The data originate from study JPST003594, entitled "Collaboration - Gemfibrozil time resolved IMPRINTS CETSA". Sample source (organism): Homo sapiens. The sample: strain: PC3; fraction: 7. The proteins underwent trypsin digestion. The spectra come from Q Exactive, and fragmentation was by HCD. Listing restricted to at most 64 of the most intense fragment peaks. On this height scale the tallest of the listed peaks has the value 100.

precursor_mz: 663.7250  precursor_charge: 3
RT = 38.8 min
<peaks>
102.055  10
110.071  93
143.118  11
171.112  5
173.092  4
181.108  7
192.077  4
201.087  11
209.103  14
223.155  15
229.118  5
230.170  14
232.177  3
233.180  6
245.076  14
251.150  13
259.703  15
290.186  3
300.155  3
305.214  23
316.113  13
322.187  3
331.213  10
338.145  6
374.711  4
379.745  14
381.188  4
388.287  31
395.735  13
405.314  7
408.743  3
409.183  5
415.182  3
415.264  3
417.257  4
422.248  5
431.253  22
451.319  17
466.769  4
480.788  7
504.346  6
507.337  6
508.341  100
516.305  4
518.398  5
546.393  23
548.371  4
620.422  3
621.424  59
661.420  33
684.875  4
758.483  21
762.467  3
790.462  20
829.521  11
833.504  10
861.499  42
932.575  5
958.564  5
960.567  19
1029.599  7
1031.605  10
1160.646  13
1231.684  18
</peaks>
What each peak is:
- 451.32: y1
- 508.34: y2
- 621.42: y3
- 758.48: y4
- 379.75: y4^2+
- 829.52: y5
- 415.26: y5^2+
- 958.56: y6
- 1029.60: y7
- 546.39: b2
- 661.42: b3
- 331.21: b3^2+
- 790.46: b4
- 395.74: b4^2+
- 861.50: b5
- 431.25: b5^2+
- 960.57: b6
- 480.79: b6^2+
- 1031.61: b7
- 516.31: b7^2+
- 1160.65: b8
- 1231.68: b9
- 684.88: b10^2+
- 422.25: b5-18^2+
- 405.31: a1
- 518.40: a2
- 762.47: a4
- 833.50: a5
- 932.58: a6
- 143.12: internal-AV-28
- 171.11: internal-AV
- 173.09: internal-EA-28
- 181.11: internal-AH-28
- 201.09: internal-EA
- 209.10: internal-AH
- 223.16: internal-HL-28
- 229.12: internal-LD
- 245.08: internal-DE
- 251.15: internal-HL
- 300.16: internal-EAV
- 316.11: internal-DEA
- 322.19: internal-AHL
- 338.15: internal-EAH
- 409.18: internal-AEAH
- 415.18: internal-DEAV
- 102.06: immonium E
- 110.07: immonium H
- 305.21: intact tag
Proposed sequence: K[TMTpro]LDEAVAEAHLGK[TMTpro]
Certainty: 70%
Close rivals: [TMTpro]-KLDEAVAEAHLGK[TMTpro] (confidence 25%)